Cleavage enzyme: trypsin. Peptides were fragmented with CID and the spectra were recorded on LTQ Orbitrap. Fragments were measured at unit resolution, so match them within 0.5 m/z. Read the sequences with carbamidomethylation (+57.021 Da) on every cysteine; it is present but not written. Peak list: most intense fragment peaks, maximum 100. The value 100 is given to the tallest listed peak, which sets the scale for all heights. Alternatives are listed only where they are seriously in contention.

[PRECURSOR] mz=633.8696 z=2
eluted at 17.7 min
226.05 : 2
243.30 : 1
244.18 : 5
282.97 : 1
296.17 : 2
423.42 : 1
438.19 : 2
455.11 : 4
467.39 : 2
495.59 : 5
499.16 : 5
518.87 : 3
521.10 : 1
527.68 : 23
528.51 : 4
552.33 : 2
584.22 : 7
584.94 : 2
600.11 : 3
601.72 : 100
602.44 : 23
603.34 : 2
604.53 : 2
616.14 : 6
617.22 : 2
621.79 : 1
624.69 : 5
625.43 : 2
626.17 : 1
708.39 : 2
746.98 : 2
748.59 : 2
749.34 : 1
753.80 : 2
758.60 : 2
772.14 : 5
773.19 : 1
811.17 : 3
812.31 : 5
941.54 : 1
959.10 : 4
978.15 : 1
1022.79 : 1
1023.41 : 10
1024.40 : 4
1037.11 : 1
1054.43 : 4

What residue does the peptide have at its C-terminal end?
Lysine, symbol K.

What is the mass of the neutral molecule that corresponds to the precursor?
1265.725 Da, the result of (m/z minus 1.00728) times 2.

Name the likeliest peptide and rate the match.
VLGPKGLM[+15.9949]PNPK
Confidence in the match: confident
Alternatives: none

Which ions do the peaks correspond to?
- 244.18: y2
- 455.11: y4
- 499.16: y9(2+)
- 527.68: y10(2+)
- 552.33: b6
- 602.44: y5
- 603.34: y5 M+1
- 624.69: parent-H2O(2+)
- 772.14: y7
- 773.19: y7 M+1
- 812.31: b8
- 1023.41: b10
- 1024.40: b10 M+1
- 1054.43: y10

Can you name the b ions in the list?
b6, b8 and b10.